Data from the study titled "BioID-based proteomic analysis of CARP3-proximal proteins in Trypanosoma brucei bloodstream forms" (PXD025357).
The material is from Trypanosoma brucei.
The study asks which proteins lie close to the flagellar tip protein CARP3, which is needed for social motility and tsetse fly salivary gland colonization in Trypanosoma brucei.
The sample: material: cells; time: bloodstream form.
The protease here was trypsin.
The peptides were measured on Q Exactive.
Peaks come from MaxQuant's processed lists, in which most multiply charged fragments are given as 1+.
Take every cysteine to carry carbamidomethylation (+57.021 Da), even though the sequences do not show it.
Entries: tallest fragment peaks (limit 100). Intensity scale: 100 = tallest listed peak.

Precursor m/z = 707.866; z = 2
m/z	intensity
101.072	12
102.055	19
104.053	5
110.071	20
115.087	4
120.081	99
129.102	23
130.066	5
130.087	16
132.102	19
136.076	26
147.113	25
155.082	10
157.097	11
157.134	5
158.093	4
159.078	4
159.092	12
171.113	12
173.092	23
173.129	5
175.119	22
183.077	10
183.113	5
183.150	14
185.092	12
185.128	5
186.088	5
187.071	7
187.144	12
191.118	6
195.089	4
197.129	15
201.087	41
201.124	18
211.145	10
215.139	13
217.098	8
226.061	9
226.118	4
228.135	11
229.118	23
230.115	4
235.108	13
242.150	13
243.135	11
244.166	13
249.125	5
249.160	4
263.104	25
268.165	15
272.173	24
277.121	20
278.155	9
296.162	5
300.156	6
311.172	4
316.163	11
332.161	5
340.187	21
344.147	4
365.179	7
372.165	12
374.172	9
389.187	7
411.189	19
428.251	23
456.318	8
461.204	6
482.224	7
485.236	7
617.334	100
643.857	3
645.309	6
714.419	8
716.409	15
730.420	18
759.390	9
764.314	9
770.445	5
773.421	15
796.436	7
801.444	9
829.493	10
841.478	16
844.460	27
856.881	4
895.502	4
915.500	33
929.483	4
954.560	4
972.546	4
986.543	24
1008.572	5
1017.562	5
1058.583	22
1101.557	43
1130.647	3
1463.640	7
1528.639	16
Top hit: EAIDAANLPLEMK
Estimated confidence: 0.99
Alternatives: none found
Molecular formula: C61H103N15O21S | Theoretical neutral mass: 1413.7174 Da | Intensity explained: 35% | Bond coverage: 9 of 12 | Taxon: Trypanosoma brucei | Precursor neutral mass: 1413.717 Da | Residues whose order the peaks leave open: E1-A2, P9-E11
Peak labels: y1 147.113, y2 278.155, y5 617.334, y6 730.420, y7 844.460, y8 915.500, y9 986.543, y10 1101.557, b2 201.087, y1-H2O 129.102, y1-NH3 130.087, y3-H2O 389.187, b2-H2O 183.077, b3-H2O 296.162, b4-H2O 411.189, b5-H2O 482.224, a1 102.055, a2 173.092, AID internal 300.156, PLE internal 340.187, immonium M 104.053